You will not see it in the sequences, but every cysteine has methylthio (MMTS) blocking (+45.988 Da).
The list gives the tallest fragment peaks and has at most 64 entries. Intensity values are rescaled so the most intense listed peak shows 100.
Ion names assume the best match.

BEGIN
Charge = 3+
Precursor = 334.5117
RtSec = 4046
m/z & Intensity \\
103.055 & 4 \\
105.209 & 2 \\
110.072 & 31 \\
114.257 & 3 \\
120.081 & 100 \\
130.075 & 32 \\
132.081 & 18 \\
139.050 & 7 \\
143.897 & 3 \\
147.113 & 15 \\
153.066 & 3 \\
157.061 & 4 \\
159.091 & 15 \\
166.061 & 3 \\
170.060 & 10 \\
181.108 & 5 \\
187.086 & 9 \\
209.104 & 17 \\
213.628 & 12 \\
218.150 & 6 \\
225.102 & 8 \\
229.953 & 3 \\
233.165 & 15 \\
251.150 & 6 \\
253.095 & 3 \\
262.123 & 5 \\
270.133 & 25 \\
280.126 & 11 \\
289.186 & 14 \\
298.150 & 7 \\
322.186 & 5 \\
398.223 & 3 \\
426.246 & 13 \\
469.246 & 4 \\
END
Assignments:
* 120.081 = imm. F
* 110.072 = imm. H
* 209.104 = internal HA
* 147.113 = y1
* 159.091 = imm. W
* 289.186 = y3
* 426.246 = y4
* 213.628 = y4(2+)
* 251.150 = internal LH
* 218.150 = y2
* 322.186 = internal LHA
* 181.108 = internal HA-CO
Ranking:
1) EWFLHAAK, 95%
Matched intensity: 57%; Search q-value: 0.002; Measured neutral mass: 1000.513 Da

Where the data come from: The sample material stems from Gallus gallus. The protease used was trypsin. Note that the instrument was Q Exactive.